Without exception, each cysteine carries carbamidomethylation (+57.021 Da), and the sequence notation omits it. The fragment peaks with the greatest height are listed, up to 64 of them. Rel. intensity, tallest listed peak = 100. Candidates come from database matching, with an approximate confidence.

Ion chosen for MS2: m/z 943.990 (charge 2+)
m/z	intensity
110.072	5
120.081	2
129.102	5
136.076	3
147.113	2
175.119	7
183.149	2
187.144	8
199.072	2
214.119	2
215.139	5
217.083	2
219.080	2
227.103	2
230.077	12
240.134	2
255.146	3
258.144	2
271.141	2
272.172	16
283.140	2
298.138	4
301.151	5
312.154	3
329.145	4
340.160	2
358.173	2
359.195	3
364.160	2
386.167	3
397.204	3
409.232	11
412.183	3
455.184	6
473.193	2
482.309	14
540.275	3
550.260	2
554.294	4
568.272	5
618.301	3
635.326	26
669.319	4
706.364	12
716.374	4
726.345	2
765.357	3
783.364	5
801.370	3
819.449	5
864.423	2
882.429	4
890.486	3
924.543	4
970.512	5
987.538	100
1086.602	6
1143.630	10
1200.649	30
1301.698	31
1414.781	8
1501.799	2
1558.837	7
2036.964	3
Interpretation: DGGVGSLTGGVPALAPEHPR (confidence 0.99)
Modifications: none
Molecular formula: C81H131N25O27
Intensity explained: 83%
Peak assignments:
110.072	5	Imm-H
120.081	2	unknown
129.102	5	unknown
136.076	3	unknown
147.113	2	unknown
175.119	7	y1
183.149	2	unknown
187.144	8	internal-LT-CO
199.072	2	unknown
214.119	2	internal-GGV
215.139	5	internal-LT
217.083	2	unknown
219.080	2	unknown
227.103	2	internal-PE
230.077	12	b3
240.134	2	internal-GSL-H2O
255.146	3	y2-NH3
258.144	2	internal-GSL
271.141	2	internal-GGVG
272.172	16	y2
283.140	2	unknown
298.138	4	internal-APE
301.151	5	a4
312.154	3	unknown
329.145	4	b4
340.160	2	unknown
358.173	2	a5
359.195	3	internal-GSLT
364.160	2	internal-PEH
386.167	3	b5
397.204	3	unknown
409.232	11	y3
412.183	3	unknown
455.184	6	b6-H2O
473.193	2	unknown
482.309	14	unknown
540.275	3	unknown
550.260	2	unknown
554.294	4	unknown
568.272	5	b7-H2O
618.301	3	y5-NH3
635.326	26	y5
669.319	4	b8-H2O
706.364	12	y6
716.374	4	unknown
726.345	2	b9-H2O
765.357	3	unknown
783.364	5	b10-H2O
801.370	3	b10
819.449	5	y7
864.423	2	unknown
882.429	4	b11-H2O
890.486	3	y8
924.543	4	unknown
970.512	5	y9-NH3
987.538	100	y9
1086.602	6	y10
1143.630	10	y11
1200.649	30	y12
1301.698	31	y13
1414.781	8	y14
1501.799	2	unknown
1558.837	7	y16
2036.964	3	unknown

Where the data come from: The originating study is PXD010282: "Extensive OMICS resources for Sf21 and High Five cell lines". The study's record names Spodoptera frugiperda and Trichoplusia ni. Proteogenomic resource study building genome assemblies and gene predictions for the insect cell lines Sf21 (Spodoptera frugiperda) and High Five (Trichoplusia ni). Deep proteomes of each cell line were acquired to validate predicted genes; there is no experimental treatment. Sample conditions: strain: Sf21; material: cells; extract: tryptic peptides, high pH reversed-phase prefractionated; method: MaxQuant Andromeda peak list, HCD FTMS. Enzyme used for proteolysis: trypsin. Multiply charged fragments may be listed at their singly charged m/z, since the data were charge-deconvoluted.